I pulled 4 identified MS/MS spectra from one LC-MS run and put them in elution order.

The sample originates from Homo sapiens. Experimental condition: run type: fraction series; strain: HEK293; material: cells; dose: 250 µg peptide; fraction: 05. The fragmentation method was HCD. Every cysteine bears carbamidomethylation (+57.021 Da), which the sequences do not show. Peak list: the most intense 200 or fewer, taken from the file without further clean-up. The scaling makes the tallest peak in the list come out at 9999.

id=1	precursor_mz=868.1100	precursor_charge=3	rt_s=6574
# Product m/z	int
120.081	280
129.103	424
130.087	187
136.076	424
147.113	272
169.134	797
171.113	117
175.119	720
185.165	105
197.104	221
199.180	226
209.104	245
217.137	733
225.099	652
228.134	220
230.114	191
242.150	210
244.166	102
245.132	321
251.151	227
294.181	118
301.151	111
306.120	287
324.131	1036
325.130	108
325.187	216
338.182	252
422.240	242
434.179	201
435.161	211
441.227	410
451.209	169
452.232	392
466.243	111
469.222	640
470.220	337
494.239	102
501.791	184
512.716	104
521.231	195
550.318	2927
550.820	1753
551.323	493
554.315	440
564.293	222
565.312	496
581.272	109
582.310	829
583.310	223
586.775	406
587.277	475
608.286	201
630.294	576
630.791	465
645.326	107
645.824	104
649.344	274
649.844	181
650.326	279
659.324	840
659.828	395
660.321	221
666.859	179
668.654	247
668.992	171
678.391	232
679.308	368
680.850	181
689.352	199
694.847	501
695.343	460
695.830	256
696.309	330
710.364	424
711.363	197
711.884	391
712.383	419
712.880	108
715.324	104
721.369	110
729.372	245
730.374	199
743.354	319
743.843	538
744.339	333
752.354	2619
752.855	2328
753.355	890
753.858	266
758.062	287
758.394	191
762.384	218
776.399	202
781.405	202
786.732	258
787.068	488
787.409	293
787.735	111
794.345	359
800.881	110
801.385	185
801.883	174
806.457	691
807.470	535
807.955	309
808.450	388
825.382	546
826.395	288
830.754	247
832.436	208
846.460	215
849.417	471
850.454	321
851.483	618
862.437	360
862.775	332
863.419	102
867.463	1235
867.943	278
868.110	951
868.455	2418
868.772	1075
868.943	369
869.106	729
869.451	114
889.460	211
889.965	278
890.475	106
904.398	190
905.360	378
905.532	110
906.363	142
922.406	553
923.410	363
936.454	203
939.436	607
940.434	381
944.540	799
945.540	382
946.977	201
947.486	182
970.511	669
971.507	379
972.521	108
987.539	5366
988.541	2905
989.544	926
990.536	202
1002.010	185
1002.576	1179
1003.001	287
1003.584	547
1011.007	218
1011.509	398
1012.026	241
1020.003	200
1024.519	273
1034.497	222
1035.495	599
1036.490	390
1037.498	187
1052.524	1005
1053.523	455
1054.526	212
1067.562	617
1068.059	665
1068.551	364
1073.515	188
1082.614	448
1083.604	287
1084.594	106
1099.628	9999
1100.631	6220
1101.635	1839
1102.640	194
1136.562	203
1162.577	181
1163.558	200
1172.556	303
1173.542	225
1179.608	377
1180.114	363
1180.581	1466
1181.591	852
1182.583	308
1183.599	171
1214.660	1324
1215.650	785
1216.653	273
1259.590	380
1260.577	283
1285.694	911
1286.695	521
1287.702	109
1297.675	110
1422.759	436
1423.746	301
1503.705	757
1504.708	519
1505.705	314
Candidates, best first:
1. LMSHLQDNIQHADPPVQILYNR 99%
Theoretical neutral mass: 2601.3122 Da | Intensity explained: 63%
Fragment assignments: 136.076 [immonium Y] | 175.119 [y1] | 197.104 [internal SH-CO] | 209.104 [internal HA] | 217.137 [a2] | 225.099 [internal SH] | 228.134 [internal NI] | 242.150 [internal LQ] | 245.132 [b2] | 251.151 [internal HL] | 294.181 [internal PPV] | 324.131 [internal HAD] | 325.187 [internal PVQ] | 338.182 [internal SHL] | 422.240 [internal PPVQ] | 441.227 [a4] | 451.209 [b4-H2O] | 452.232 [y3] | 466.243 [internal SHLQ] | 469.222 [b4] | 494.239 [internal HLQD] | 501.791 [y8^2] | 550.318 [y9^2] | 550.820 [y9^2 iso1] | 551.323 [y9^2 iso2] | 554.315 [a5] | 564.293 [b5-H2O] | 565.312 [y4] | 582.310 [b5] | 583.310 [b5 iso1] | 650.326 [b11-H2O^2] | 659.324 [b11^2] | 659.828 [b11^2 iso1] | 678.391 [y5] | 694.847 [b12^2] | 695.343 [b12^2 iso1] | 710.364 [b6] | 711.363 [b6 iso1] | 711.884 [y12^2] | 712.383 [y12^2 iso1] | 712.880 [y12^2 iso2] | 743.354 [b13-H2O^2] | 743.843 [b13-NH3^2] | 744.339 [b13-NH3^2 iso1] | 752.354 [b13^2] | 752.855 [b13^2 iso1] | 753.355 [b13^2 iso2] | 753.858 [b13^2 iso3] | 800.881 [b14^2] | 801.385 [b14^2 iso1] | 801.883 [b14^2 iso2] | 806.457 [y6] | 825.382 [b7] | 832.436 [y14^2] | 849.417 [b15^2] | 862.437 [p-NH3^3] | 862.775 [p-NH3^3 iso1] | 868.110 [p^3] | 889.460 [y15^2] | 889.965 [y15^2 iso1] | 890.475 [y15^2 iso2] | 905.532 [y7] | 922.406 [b8-NH3] | 923.410 [b8-NH3 iso1] | 939.436 [b8] | 940.434 [b8 iso1] | 946.977 [y16^2] | 947.486 [y16^2 iso1] | 1002.010 [y17-H2O^2] | 1002.576 [y8] | 1003.584 [y8 iso1] | 1011.007 [y17^2] | 1011.509 [y17^2 iso1] | 1034.497 [b9-H2O] | 1035.495 [b9-NH3] | 1036.490 [b9-NH3 iso1] | 1037.498 [b9-NH3 iso2] | 1052.524 [b9] | 1053.523 [b9 iso1] | 1054.526 [b9 iso2] | 1067.562 [y18^2] | 1068.059 [y18^2 iso1] | 1068.551 [y18^2 iso2] | 1082.614 [y9-NH3] | 1099.628 [y9] | 1100.631 [y9 iso1] | 1101.635 [y9 iso2] | 1102.640 [y9 iso3] | 1162.577 [b10-H2O] | 1163.558 [b10-NH3] | 1179.608 [y20^2] | 1180.114 [y20^2 iso1] | 1180.581 [b10] | 1181.591 [b10 iso1] | 1214.660 [y10] | 1285.694 [y11] | 1286.695 [y11 iso1] | 1287.702 [y11 iso2] | 1422.759 [y12] | 1503.705 [b13] | 1504.708 [b13 iso1] | 1505.705 [b13 iso2]

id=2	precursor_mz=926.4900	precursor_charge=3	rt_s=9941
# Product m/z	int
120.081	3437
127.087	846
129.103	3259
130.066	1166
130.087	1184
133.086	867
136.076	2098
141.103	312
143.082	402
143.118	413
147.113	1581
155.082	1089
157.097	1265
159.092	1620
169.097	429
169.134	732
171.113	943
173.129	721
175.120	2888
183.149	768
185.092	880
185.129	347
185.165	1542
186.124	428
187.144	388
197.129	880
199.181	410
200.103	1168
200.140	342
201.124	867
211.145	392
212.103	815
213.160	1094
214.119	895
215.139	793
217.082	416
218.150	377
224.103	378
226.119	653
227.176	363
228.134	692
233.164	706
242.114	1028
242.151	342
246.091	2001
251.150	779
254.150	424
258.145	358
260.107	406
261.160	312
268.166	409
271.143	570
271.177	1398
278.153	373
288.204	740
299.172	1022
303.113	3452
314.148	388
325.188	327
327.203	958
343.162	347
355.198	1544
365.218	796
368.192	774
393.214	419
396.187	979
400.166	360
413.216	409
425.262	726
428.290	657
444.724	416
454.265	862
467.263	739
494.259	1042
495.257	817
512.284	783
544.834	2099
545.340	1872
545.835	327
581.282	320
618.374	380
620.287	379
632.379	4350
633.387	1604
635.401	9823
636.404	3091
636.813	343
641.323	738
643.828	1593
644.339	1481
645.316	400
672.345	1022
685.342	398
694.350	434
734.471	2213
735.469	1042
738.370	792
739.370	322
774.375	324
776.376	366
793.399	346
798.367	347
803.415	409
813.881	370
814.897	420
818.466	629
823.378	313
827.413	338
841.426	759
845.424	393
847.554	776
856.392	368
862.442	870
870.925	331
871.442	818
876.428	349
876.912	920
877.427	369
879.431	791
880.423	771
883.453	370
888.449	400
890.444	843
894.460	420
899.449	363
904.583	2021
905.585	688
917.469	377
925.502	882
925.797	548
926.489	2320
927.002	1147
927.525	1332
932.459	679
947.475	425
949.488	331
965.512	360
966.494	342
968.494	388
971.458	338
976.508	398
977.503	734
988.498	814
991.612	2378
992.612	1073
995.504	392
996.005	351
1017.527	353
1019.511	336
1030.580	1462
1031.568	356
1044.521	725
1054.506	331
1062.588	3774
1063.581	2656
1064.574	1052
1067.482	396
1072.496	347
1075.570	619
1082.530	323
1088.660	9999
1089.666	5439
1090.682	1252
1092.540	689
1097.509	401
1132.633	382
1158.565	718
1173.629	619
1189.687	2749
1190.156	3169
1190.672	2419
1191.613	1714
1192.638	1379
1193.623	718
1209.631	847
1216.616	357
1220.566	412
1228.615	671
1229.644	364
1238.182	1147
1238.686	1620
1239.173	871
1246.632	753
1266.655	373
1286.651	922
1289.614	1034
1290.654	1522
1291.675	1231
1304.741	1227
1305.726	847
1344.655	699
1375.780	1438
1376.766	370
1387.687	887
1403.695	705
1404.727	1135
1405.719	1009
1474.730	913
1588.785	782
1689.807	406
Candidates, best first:
1. [Carbamyl]-AMGPPPTPHFNVLADTPSGLVPLHLR 99%
Theoretical neutral mass: 2776.4483 Da | Intensity explained: 36%
Fragment assignments: 120.081 [immonium F] | 175.120 [y1] | 224.103 [internal PSG-H2O] | 242.114 [internal PSG] | 246.091 [b2] | 258.145 [internal SGL] | 271.177 [y2-NH3] | 288.204 [y2] | 303.113 [b3] | 327.203 [internal NVL] | 343.162 [internal TPSG] | 355.198 [internal PSGL] | 393.214 [internal PPPT] | 400.166 [b4] | 425.262 [y3] | 454.265 [internal PSGLV] | 544.834 [y10^2] | 545.340 [y10^2 iso1] | 618.374 [y5-NH3] | 635.401 [y5] | 636.404 [y5 iso1] | 645.316 [b12^2] | 734.471 [y6] | 735.469 [y6 iso1] | 847.554 [y7] | 904.583 [y8] | 905.585 [y8 iso1] | 926.489 [p^3] | 991.612 [y9] | 992.612 [y9 iso1] | 1088.660 [y10] | 1089.666 [y10 iso1] | 1238.182 [y23^2] | 1238.686 [y23^2 iso1] | 1289.614 [b12] | 1304.741 [y12] | 1375.780 [y13] | 1689.807 [b16]

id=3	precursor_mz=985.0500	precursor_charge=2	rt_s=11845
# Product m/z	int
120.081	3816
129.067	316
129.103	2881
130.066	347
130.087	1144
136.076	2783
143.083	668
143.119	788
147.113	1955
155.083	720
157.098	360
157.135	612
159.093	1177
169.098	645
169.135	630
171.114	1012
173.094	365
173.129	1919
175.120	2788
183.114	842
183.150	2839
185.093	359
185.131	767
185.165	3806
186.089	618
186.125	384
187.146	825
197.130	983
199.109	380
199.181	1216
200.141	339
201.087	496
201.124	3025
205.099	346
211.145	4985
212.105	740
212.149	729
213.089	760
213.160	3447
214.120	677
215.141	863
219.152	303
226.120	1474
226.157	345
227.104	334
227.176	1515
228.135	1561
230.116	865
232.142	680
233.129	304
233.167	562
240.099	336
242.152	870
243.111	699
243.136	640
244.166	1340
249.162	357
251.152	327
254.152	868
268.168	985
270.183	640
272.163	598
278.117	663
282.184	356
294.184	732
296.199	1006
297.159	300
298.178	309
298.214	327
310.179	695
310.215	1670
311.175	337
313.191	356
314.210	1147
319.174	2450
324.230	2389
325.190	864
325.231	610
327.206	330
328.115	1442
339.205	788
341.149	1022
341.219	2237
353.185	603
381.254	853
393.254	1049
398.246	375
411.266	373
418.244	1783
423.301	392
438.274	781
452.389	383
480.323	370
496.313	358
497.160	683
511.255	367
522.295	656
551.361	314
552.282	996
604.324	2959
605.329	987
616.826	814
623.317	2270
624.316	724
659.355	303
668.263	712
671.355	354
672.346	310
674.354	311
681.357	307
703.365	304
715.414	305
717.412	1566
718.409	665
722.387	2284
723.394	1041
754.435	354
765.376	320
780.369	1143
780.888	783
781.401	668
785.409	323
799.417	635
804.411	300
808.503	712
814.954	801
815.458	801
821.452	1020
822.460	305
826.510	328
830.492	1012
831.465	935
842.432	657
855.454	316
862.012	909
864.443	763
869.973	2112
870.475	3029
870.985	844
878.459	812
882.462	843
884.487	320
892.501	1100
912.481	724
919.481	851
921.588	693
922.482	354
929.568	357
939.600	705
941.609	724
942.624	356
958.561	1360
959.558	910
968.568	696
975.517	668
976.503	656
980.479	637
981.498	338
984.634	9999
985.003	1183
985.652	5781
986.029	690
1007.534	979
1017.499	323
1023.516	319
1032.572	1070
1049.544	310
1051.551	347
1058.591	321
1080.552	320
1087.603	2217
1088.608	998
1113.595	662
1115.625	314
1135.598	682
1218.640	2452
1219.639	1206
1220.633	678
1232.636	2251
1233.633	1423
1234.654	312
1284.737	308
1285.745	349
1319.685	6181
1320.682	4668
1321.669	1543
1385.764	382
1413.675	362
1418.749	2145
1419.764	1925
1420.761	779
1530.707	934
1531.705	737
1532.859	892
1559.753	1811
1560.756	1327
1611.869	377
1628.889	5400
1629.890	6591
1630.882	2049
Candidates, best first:
1. LVQPLVTMEQLLWVSGR 99%
Theoretical neutral mass: 1968.0867 Da | Intensity explained: 36%
Fragment assignments: 159.093 [immonium W] | 175.120 [y1] | 185.165 [a2] | 213.160 [b2] | 232.142 [y2] | 296.199 [internal LVT-H2O] | 310.215 [internal PLV] | 314.210 [internal LVT] | 319.174 [y3] | 325.190 [internal VQP] | 339.205 [internal QPL] | 341.219 [b3] | 411.266 [internal PLVT] | 418.244 [y4] | 438.274 [b4] | 551.361 [b5] | 604.324 [y5] | 605.329 [y5 iso1] | 717.412 [y6] | 718.409 [y6 iso1] | 814.954 [y14^2] | 815.458 [y14^2 iso1] | 830.492 [y7] | 869.973 [y15-H2O^2] | 870.475 [y15-NH3^2] | 870.985 [y15-NH3^2 iso1] | 958.561 [y8] | 959.558 [y8 iso1] | 1087.603 [y9] | 1088.608 [y9 iso1] | 1218.640 [y10] | 1219.639 [y10 iso1] | 1220.633 [y10 iso2] | 1319.685 [y11] | 1320.682 [y11 iso1] | 1418.749 [y12] | 1419.764 [y12 iso1] | 1420.761 [y12 iso2] | 1611.869 [y14-NH3] | 1628.889 [y14] | 1629.890 [y14 iso1] | 1630.882 [y14 iso2]

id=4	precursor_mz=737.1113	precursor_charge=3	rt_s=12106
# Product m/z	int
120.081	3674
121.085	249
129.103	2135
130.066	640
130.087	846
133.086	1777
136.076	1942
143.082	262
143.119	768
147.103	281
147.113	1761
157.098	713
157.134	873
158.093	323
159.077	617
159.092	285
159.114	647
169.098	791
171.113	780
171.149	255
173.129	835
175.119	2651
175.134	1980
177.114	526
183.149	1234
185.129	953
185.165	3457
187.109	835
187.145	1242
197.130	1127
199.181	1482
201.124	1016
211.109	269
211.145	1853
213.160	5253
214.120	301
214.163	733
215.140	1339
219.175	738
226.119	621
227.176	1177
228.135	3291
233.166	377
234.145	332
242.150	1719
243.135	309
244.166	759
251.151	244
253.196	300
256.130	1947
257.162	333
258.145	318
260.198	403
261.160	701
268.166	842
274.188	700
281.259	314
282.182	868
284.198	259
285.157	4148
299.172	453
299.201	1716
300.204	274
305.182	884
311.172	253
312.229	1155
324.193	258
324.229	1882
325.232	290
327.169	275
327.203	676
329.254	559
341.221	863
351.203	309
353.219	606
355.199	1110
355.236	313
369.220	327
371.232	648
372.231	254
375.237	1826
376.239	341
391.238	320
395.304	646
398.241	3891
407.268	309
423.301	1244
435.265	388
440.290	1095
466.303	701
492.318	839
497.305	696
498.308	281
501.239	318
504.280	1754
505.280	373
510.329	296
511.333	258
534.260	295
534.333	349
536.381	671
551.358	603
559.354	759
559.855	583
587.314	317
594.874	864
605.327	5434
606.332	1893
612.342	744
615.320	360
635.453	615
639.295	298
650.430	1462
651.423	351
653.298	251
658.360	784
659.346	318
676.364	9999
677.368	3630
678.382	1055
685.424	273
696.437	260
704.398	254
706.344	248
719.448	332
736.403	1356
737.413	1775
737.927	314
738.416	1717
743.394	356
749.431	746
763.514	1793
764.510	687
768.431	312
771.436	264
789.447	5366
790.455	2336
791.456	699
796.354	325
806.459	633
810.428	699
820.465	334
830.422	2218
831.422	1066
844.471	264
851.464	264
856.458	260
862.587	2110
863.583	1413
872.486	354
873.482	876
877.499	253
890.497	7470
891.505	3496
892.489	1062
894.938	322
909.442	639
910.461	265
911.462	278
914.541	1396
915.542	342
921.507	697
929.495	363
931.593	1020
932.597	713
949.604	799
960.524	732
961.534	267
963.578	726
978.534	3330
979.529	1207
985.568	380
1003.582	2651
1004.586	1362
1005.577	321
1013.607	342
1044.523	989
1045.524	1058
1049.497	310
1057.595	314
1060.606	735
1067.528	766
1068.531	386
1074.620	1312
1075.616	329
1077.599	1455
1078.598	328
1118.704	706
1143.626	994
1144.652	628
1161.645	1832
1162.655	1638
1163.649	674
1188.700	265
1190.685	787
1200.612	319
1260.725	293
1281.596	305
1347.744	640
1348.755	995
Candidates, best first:
1. LVVQPLLVSVSALTLATETVR 99%
Theoretical neutral mass: 2208.3093 Da | Intensity explained: 53%
Fragment assignments: 157.134 [internal AL-CO] | 158.093 [y1-NH3] | 159.077 [internal SA] | 159.114 [internal VS-CO] | 169.098 [internal VS-H2O] | 173.129 [internal TV-CO] | 175.119 [y1] | 183.149 [internal PL-CO] | 185.129 [internal AL] | 185.165 [a2] | 187.109 [internal VS] | 187.145 [internal LT-CO] | 197.130 [internal LT-H2O] | 199.181 [internal LL-CO] | 201.124 [internal TV] | 211.145 [internal PL] | 213.160 [b2] | 214.163 [b2 iso1] | 215.140 [internal LT] | 226.119 [internal QP] | 227.176 [internal LL] | 228.135 [internal VQ] | 257.162 [y2-NH3] | 258.145 [internal VSA] | 274.188 [y2] | 312.229 [b3] | 324.229 [internal PLL] | 325.232 [internal PLL iso1] | 327.203 [internal VVQ] | 371.232 [internal VSAL] | 372.231 [internal VSAL iso1] | 375.237 [y3] | 376.239 [y3 iso1] | 423.301 [internal PLLV] | 440.290 [b4] | 504.280 [y4] | 505.280 [y4 iso1] | 510.329 [internal PLLVS] | 587.314 [y5-H2O] | 605.327 [y5] | 606.332 [y5 iso1] | 650.430 [b6] | 658.360 [y6-H2O] | 659.346 [y6-NH3] | 676.364 [y6] | 677.368 [y6 iso1] | 763.514 [b7] | 771.436 [y7-H2O] | 789.447 [y7] | 790.455 [y7 iso1] | 791.456 [y7 iso2] | 862.587 [b8] | 863.583 [b8 iso1] | 872.486 [y8-H2O] | 890.497 [y8] | 891.505 [y8 iso1] | 931.593 [b9-H2O] | 932.597 [b9-H2O iso1] | 949.604 [b9] | 985.568 [y9-H2O] | 1003.582 [y9] | 1004.586 [y9 iso1] | 1057.595 [y10-NH3] | 1074.620 [y10] | 1075.616 [y10 iso1] | 1161.645 [y11] | 1162.655 [y11 iso1] | 1163.649 [y11 iso2] | 1260.725 [y12] | 1347.744 [y13] | 1348.755 [y13 iso1]